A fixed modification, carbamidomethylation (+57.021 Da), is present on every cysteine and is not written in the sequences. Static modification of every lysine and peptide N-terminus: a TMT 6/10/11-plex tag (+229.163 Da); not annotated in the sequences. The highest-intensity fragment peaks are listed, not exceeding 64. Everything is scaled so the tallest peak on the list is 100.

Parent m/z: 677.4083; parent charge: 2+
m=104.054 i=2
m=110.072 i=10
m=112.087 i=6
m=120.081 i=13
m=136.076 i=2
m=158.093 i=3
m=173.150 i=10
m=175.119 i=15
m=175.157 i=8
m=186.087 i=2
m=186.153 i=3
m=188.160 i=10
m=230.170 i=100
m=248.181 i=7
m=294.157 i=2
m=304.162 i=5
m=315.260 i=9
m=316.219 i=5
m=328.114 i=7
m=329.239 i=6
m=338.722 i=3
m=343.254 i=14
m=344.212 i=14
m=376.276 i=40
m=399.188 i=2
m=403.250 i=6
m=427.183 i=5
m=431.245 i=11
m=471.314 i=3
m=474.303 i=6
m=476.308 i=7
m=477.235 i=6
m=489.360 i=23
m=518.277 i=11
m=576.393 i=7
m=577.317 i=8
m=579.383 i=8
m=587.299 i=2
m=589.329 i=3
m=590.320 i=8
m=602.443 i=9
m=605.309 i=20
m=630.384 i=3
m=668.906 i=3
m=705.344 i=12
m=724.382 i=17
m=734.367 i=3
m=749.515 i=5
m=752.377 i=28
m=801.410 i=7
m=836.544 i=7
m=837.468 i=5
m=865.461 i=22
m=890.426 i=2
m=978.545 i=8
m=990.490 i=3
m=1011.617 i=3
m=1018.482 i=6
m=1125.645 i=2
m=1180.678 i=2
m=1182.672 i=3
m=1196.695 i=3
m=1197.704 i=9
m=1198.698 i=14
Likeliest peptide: NSSSFLIK (confidence 99%)
Modifications: only the fixed ones; Formula: C56[13C]8H106N12[15N]2O17; Theoretical neutral mass: 1352.8069 Da; Precursor error: -3.6 ppm; Explained intensity: 59%; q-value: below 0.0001; Protein: Large ribosomal subunit protein eL28 (rpl28, A0A286YBP4); Location: 26-33
Assignments:
y1 376.276
y2 489.360
y3 602.443
y4 749.515
y5 836.544
b1 344.212
b2 431.245
b3 518.277
b4 605.309
b5 752.377
b6 865.461
b7 978.545
b4-18 587.299
b5-18 734.367
a1 316.219
a2 403.250
a4 577.317
a5 724.382
a6 837.468
Imm-F 120.081
whole tag 230.170

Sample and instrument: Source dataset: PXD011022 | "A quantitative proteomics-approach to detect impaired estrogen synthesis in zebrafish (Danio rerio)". The biological material was derived from Danio rerio. Sample conditions: material: testis; time: 21 days exposure. Digested with trypsin. Instrument of acquisition: Q Exactive.